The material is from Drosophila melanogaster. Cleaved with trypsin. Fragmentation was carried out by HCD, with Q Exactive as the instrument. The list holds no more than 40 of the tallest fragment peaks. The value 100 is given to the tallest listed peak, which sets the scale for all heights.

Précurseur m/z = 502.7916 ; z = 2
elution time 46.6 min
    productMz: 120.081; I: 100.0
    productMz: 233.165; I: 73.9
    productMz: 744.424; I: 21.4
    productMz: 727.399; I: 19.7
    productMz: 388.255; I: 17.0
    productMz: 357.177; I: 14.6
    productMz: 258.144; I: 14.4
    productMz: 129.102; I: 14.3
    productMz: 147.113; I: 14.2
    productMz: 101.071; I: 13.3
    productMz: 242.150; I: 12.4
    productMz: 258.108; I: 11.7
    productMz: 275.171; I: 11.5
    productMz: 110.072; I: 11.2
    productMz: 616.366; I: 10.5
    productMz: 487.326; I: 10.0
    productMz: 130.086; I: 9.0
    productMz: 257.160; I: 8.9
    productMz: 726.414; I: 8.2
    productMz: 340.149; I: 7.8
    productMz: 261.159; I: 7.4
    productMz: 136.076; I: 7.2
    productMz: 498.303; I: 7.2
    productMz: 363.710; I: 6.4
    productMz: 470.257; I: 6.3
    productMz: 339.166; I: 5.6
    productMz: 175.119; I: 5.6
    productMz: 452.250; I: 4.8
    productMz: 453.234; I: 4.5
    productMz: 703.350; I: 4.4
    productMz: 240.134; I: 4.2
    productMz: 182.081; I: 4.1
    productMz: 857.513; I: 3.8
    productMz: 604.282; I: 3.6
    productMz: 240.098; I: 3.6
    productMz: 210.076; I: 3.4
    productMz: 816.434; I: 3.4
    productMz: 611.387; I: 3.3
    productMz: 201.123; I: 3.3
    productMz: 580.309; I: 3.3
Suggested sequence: FIQEVLQK
Confidence in the match: almost certain, 99%
Runners-up: -
Calculated monoisotopic mass: 1003.5702 Da
Protein: Nuclear cap-binding protein subunit 1 (Cbp80, Q7K4N3)
Protein positions: 451-458
Taxon: Drosophila melanogaster
Precursor neutral mass: 1003.569 Da
Residues the ladder does not order: none
Fragment matches: {"y1+": 147.11, "y2+": 275.17, "y3+": 388.26, "y4+": 487.33, "y5+": 616.37, "y6+": 744.42, "y7+": 857.51, "b2+": 261.16, "y1-H2O+": 129.10, "y1-NH3+": 130.09, "y2-H2O+": 257.16, "y2-NH3+": 258.14, "y6-H2O+": 726.41, "y6-NH3+": 727.40, "y6-H2O++": 363.71, "a2+": 233.17, "int. QE-H2O": 240.10, "int. IQ": 242.15, "int. QE": 258.11, "int. QEV-H2O": 339.17, "int. QEV": 357.18, "int. IQEV": 470.26, "immonium Q": 101.07, "immonium F": 120.08}